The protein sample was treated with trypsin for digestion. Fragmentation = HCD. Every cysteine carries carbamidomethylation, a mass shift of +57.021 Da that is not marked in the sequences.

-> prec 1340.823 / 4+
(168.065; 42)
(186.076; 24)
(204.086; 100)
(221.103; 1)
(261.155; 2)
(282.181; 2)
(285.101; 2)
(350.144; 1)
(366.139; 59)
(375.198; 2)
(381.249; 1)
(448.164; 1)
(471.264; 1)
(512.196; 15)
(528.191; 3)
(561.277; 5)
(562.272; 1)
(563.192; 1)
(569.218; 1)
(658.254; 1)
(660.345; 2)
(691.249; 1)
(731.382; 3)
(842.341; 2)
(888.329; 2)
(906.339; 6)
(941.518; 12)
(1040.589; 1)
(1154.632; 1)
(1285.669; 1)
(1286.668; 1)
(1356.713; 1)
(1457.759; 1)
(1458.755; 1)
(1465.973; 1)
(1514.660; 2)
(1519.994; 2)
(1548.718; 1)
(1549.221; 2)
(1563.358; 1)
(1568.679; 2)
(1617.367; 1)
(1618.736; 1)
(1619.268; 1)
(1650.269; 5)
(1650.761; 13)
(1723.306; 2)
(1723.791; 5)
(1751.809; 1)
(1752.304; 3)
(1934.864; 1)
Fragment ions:
| m/z | ion |
|---|---|
| 168.065 | HexNAc-2H2O |
| 186.076 | HexNAc-H2O |
| 204.086 | HexNAc |
| 221.103 | b2-64 |
| 261.155 | y3 |
| 282.181 | internal PIA |
| 285.101 | b2 |
| 366.139 | HexHexNAc |
| 375.198 | y4 |
| 381.249 | internal VPIA |
| 448.164 | b3 |
| 471.264 | y9^2+ |
| 512.196 | HexHexNAcFuc |
| 528.191 | Hex2HexNAc |
| 561.277 | y5 |
| 563.192 | b4 |
| 660.345 | y6 |
| 691.249 | b5 |
| 731.382 | y7 |
| 842.341 | b7-64 |
| 888.329 | b7-18 |
| 906.339 | b7 |
| 941.518 | y9 |
| 1040.589 | y10 |
| 1154.632 | y11 |
| 1285.669 | y12 |
| 1286.668 | y12 isotope |
| 1356.713 | y13 |
| 1457.759 | y14 |
| 1458.755 | y14 isotope |
| 1548.718 | Y0^2+ |
| 1549.221 | Y0^2+ isotope |
| 1650.269 | Y1^2+ |
| 1650.761 | Y1^2+ isotope |
| 1751.809 | Y2^2+ |
| 1752.304 | Y2^2+ isotope |
Likeliest peptide: M(+15.99)HYDQSQPPYYNVTAMNVPIAVWNGGK carrying about 2264 Da of N-glycan of unsettled composition (90%)
Observed mass: 5359.263 Da